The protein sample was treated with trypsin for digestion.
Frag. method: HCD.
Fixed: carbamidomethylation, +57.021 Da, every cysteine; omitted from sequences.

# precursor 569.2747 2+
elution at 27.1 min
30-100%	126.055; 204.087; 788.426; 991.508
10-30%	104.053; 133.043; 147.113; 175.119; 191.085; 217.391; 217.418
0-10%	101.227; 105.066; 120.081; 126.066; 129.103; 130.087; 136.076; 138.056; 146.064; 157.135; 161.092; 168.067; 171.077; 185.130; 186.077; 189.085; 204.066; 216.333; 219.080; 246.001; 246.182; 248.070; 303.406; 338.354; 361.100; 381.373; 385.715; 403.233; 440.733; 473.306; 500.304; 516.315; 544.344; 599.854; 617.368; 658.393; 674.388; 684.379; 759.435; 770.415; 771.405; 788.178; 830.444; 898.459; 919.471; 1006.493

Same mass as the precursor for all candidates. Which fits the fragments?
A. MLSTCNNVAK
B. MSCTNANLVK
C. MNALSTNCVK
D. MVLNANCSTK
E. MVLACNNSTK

The answer is B. Series b and y, matched ions: 2 for A, 9 for B, 3 for C, 2 for D and 2 for E.

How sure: confident, 99%
Peaks accounted for:
104.05  imm. M
129.10  y1-H2O
130.09  y1-NH3
133.04  imm. C(cam)
147.11  y1
191.09  a2
219.08  b2
246.18  y2
361.10  b3-H2O
473.31  y4
544.34  y5
658.39  y6
759.44  y7
919.47  y8
1006.49  y9